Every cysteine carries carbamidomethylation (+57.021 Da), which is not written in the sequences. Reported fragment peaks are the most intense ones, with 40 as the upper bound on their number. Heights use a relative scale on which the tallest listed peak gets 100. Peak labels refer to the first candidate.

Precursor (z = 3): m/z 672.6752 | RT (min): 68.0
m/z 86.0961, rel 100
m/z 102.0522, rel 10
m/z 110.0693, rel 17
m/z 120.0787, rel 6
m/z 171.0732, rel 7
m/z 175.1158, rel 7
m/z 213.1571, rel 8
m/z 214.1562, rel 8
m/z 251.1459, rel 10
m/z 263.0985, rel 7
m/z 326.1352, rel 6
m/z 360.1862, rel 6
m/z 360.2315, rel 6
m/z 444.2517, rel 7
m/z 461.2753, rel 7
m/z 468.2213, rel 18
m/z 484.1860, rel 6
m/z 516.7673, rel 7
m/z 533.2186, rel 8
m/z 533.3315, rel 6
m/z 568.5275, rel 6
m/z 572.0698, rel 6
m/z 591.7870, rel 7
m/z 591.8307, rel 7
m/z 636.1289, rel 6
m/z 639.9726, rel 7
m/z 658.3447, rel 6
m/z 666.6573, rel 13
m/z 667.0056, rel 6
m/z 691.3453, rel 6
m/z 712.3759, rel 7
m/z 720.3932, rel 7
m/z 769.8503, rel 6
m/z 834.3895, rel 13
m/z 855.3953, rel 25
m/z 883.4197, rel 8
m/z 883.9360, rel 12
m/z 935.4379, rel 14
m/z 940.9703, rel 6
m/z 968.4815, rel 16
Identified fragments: 86.0961 is imm L/I; 110.0693 is imm H; 120.0787 is imm F; 175.1158 is y1; 251.1459 is b2; 263.0985 is internal DF; 360.1862 is y6^2+; 360.2315 is y3; 444.2517 is y4-NH3; 461.2753 is y4; 468.2213 is y8^2+; 666.6573 is prec-H2O^3+; 667.0056 is prec-NH3^3+; 769.8503 is b13-NH3^2+; 834.3895 is y7; 855.3953 is b7; 883.4197 is y15^2+; 935.4379 is y8; 968.4815 is b8
Assignment: HLNLDFDLITDEETGKR [0.99]
Modified residues: none; Molecular formula: C87H138N24O31; Calculated monoisotopic mass: 2014.9960 Da; Matched intensity: 66%; Neutral mass: 2015.004 Da

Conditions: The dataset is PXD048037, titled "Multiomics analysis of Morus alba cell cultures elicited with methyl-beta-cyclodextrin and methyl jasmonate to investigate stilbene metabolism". The sample is from Morus alba. Conditions of this sample: material: suspension culture cells; extract: total protein, phenol extraction, tryptic digest; time: 24 h. Enzyme: trypsin. The mass spectrometer used was 6550 iFunnel Q-TOF LC/MS, with CID as the fragmentation method.